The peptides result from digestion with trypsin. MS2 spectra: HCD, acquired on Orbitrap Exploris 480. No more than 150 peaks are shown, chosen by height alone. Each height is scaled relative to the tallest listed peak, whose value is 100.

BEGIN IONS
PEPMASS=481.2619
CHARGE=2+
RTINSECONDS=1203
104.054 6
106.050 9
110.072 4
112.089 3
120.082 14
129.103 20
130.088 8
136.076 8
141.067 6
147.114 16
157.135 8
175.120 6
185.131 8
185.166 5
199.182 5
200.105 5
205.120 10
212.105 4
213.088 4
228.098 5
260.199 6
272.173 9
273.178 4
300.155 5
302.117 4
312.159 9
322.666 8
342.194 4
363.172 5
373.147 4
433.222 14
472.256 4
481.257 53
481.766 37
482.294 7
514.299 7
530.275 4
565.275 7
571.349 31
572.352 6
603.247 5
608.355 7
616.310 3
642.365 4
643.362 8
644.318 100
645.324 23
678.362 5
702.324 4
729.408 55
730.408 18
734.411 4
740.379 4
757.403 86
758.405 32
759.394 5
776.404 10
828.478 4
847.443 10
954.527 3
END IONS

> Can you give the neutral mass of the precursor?
Applying (m/z − 1.00728) × 2 yields 960.509 Da.

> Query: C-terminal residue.
S (serine).

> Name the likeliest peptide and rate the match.
RFEPNLVS (confidence 95%)

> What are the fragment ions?
y1 (106.050), imm. R-NH3 (112.089), imm. F (120.082), y2 (205.120), int(PN) (212.105), b5^2 (322.666), b3 (433.222), parent-H2O^2 (472.256), b4 (530.275), b5 (644.318), b5+i (645.324), a6 (729.408), a6+i (730.408), b6-NH3 (740.379), b6 (757.403), b6+i (758.405)